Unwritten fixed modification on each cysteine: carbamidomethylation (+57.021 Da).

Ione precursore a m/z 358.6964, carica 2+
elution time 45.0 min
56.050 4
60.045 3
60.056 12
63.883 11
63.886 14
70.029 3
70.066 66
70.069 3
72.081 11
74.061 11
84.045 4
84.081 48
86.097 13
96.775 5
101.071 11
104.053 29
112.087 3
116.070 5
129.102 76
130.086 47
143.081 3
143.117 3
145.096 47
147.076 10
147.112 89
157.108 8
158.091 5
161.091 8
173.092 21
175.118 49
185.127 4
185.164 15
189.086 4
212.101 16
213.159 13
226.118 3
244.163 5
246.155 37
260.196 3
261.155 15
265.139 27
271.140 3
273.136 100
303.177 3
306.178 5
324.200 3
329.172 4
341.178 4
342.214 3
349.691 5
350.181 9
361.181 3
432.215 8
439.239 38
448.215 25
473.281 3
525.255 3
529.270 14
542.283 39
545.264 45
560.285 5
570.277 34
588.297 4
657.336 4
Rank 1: RPGAGMK - medium, 80%
Neutral mass: 715.378 Da
Explained peaks:
56.050 4 [none]
60.045 3 [none]
60.056 12 [none]
63.883 11 [none]
63.886 14 [none]
70.029 3 [none]
70.066 66 [P immonium]
70.069 3 [none]
72.081 11 [none]
74.061 11 [none]
84.045 4 [none]
84.081 48 [K-NH3 immonium]
86.097 13 [none]
96.775 5 [none]
101.071 11 [none]
104.053 29 [M immonium]
112.087 3 [R-NH3 immonium]
116.070 5 [none]
129.102 76 [y1-H2O]
130.086 47 [y1-NH3]
143.081 3 [none]
143.117 3 [none]
145.096 47 [none]
147.076 10 [none]
147.112 89 [y1]
157.108 8 [none]
158.091 5 [none]
161.091 8 [none]
173.092 21 [none]
175.118 49 [none]
185.127 4 [none]
185.164 15 [none]
189.086 4 [none]
212.101 16 [none]
213.159 13 [none]
226.118 3 [internal PGA]
244.163 5 [none]
246.155 37 [none]
260.196 3 [none]
261.155 15 [none]
265.139 27 [none]
271.140 3 [none]
273.136 100 [none]
303.177 3 [none]
306.178 5 [none]
324.200 3 [none]
329.172 4 [none]
341.178 4 [none]
342.214 3 [none]
349.691 5 [precursor-H2O++]
350.181 9 [precursor-NH3++]
361.181 3 [none]
432.215 8 [none]
439.239 38 [b5]
448.215 25 [none]
473.281 3 [none]
525.255 3 [none]
529.270 14 [none]
542.283 39 [a6]
545.264 45 [none]
560.285 5 [y6]
570.277 34 [b6]
588.297 4 [none]
657.336 4 [none]

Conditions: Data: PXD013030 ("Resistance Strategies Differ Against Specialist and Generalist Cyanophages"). Sample details: organism: Synechococcus; treatment: cyanophage infection. Digest: trypsin. How were the spectra acquired? On Q Exactive, using HCD.